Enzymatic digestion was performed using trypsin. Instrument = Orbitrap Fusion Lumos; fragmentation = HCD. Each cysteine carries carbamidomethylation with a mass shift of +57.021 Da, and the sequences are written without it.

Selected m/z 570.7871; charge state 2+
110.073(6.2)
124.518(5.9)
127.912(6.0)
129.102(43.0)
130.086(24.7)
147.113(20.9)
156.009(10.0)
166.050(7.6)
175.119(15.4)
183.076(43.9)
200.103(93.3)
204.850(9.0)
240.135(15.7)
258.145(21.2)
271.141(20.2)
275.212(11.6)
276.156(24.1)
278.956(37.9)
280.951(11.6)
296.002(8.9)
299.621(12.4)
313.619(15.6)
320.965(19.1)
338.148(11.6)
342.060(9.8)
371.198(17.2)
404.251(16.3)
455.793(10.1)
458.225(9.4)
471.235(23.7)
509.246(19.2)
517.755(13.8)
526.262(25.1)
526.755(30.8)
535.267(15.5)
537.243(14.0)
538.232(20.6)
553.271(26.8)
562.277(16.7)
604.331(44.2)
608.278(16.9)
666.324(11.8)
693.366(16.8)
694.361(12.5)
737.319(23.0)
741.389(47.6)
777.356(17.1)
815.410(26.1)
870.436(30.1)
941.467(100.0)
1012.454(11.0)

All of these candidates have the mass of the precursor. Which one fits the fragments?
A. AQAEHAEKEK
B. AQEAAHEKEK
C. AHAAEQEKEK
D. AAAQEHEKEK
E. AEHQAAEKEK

A fits best.

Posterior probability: 99%
Annotated peaks: 941.467 = y8, 200.103 = b2, 741.389 = y6, 604.331 = y5, 183.076 = b2-NH3, 129.102 = y1-H2O, 526.755 = y9-NH3²⁺, 870.436 = y7, 526.262 = y9-H2O²⁺, 130.086 = y1-NH3, 276.156 = y2, 471.235 = y8²⁺, 737.319 = b7, 258.145 = y2-H2O, 147.113 = y1, 271.141 = b3, 509.246 = a5, 371.198 = y6²⁺, 608.278 = b6, 562.277 = prec-NH3²⁺, 404.251 = y3, 535.267 = y9²⁺, 537.243 = b5, 338.148 = internal AEH, 458.225 = internal AEKE, 110.073 = imm. H